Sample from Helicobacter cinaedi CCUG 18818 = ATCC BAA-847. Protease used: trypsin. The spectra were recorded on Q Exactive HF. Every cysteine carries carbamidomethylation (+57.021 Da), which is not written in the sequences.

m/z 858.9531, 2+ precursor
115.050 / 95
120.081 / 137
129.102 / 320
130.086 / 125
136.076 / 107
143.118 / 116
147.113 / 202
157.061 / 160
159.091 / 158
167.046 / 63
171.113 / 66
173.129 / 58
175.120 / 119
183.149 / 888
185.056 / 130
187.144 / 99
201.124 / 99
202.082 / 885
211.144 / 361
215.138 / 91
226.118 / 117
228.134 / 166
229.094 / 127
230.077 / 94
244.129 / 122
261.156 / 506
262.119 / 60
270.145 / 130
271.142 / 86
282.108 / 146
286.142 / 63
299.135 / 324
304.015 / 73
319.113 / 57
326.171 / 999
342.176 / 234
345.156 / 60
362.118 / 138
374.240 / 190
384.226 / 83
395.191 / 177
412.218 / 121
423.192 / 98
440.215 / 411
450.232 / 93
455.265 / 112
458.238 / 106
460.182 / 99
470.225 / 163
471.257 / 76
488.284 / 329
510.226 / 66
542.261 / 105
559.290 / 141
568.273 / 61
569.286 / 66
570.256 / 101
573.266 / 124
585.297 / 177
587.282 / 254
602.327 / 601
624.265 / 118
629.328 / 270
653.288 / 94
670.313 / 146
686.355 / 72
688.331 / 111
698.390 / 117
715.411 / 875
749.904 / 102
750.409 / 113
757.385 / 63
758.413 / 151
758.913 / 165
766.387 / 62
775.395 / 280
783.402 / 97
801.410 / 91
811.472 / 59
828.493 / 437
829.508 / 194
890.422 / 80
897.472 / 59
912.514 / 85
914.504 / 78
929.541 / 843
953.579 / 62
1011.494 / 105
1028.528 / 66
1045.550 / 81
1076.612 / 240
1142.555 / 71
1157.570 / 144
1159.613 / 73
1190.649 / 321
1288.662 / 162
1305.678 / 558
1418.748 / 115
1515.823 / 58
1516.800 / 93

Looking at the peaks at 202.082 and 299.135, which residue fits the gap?
Gap of 97.053 observed, consistent with residue mass 97.053 for proline (P).

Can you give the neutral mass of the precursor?
It is 1715.892 Da, since (m/z − 1.00728) × 2 gives that value.

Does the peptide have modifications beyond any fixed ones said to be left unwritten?
No reportable modification.

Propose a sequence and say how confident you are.
SNPLDNFTILNNLNK (99%)

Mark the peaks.
147.11 y1 +K; 261.16 y2 +N; 374.24 y3 +L; 488.28 y4 +N; 602.33 y5 +N; 715.41 y6 +L; 828.49 y7 +I; 929.54 y8 +T; 1076.61 y9 +F; 1190.65 y10 +N; 1305.68 y11 +D; 1515.82 y13 +PL; 758.41 y13++; 202.08 b2 +SN; 299.14 b3 +P; 412.22 b4 +L; 129.10 y1-H2O; 130.09 y1-NH3; 244.13 y2-NH3; 471.26 y4-NH3; 585.30 y5-NH3; 698.39 y6-NH3; 811.47 y7-NH3; 912.51 y8-NH3; 1288.66 y11-NH3; 749.90 y13-NH3++; 185.06 b2-NH3; 282.11 b3-NH3; 395.19 b4-NH3; 624.27 b6-NH3; 271.14 a3; 384.23 a4; 183.15 PL-CO internal; 187.14 TI-CO internal; 211.14 PL internal; 215.14 TI internal; 228.13 LN internal; 229.09 NN internal; 230.08 DN internal; 262.12 NF internal; 326.17 PLD internal; 342.18 LNN internal; 440.22 NPLD internal; 587.28 PLDNF internal; 688.33 PLDNFT internal; 120.08 imm(F); 750.41 y13-NH3++ iso1; 758.91 y13++ iso1

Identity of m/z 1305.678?
The ion at m/z 1305.678 is y11, corresponding to the last 11 residues (DNFTILNNLNK), charge 1+.

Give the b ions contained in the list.
b2, b3 and b4.

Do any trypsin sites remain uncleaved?
Missed sites: 0.

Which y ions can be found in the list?
y1, y2, y3, y4, y5, y6, y7, y8, y9, y10, y11 and y13.